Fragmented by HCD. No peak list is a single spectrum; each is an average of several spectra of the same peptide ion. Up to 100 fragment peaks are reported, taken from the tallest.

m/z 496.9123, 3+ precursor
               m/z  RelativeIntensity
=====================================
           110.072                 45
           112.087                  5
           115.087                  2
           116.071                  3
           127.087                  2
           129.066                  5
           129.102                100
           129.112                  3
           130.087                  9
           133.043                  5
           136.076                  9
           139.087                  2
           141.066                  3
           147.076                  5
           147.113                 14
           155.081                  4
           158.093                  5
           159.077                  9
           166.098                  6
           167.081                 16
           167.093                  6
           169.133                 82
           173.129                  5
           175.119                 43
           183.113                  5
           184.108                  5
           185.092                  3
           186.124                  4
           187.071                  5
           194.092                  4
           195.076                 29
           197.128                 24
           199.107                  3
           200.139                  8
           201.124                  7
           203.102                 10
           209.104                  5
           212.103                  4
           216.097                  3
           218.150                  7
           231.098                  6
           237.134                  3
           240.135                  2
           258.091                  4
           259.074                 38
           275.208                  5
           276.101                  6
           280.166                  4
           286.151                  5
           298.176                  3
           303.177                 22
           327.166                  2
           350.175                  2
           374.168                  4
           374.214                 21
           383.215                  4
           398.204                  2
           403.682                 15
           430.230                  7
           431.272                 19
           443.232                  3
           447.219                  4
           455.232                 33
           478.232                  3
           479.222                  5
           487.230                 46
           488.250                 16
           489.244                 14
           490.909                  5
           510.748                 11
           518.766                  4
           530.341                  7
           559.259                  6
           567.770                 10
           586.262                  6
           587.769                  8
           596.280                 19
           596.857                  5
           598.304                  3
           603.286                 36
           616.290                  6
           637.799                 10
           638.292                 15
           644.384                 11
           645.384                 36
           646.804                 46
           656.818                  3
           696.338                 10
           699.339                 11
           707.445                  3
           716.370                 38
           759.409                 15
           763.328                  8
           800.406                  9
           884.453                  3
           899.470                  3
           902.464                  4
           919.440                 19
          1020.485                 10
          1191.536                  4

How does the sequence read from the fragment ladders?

Precursor m/z 496.9123, charge 3+, neutral mass 1487.715 Da.

Reading the y ions from the C-terminus, with water plus a proton (19.018) as the start:
y1 175.119: +156.101 = R
y2 303.177: +128.058 = Q
y3 431.272: +128.095 = K
y4 530.341: +99.069 = V
y5 644.384: +114.043 = N
y6 759.409: +115.025 = D
y? 919.440: +160.031 = a gap (could be C + G, in either order)
y? 1020.485: +101.045 = T
Delta (MH+ - last y): 468.24 = a stretch that the mass alone does not identify

b series, reading in from the N-terminus, initial value a proton (1.007):
b2 197.128: +196.121 = a gap (could be P + V, in either order)
b3 298.176: +101.048 = T

Between the cleavages of b 298.176 and y 1020.485, by the precursor mass: 171.07 = a gap (could be G + N, in either order)

Partial sequence: (196.121 Da)T(171.07 Da)T(160.031 Da)DNVKQR.

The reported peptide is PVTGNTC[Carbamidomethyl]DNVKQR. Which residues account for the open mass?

PV weighs 196.121, for the gap of 196.121.
GN weighs 171.064, for the gap of 171.07.
C[Carbamidomethyl] weighs 160.031, for the gap of 160.031.
Its calculated mass is 1487.715 Da, and the precursor gives 1487.715.

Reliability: almost certain, 99%
Fragment ions: 175.119 y1 +R, 303.177 y2 +Q, 431.272 y3 +K, 530.341 y4 +V, 644.384 y5 +N, 759.409 y6 +D, 919.440 y7 +C[Carbamidomethyl], 1020.485 y8 +T, 510.748 y8(2+), 567.770 y9(2+) +N, 596.280 y10(2+) +G, 646.804 y11(2+) +T, 696.338 y12(2+) +V, 197.128 b2 +PV, 298.176 b3 +T, 158.093 y1-17, 286.151 y2-17, 559.259 y9-17(2+), 587.769 y10-17(2+), 637.799 y11-18(2+), 638.292 y11-17(2+), 280.166 b3-18, 169.133 a2, 490.909 p-18(3+), 374.168 TGNT internal, 112.087 Imm-R-17, 129.112 Imm-R, 133.043 Imm-C(cam)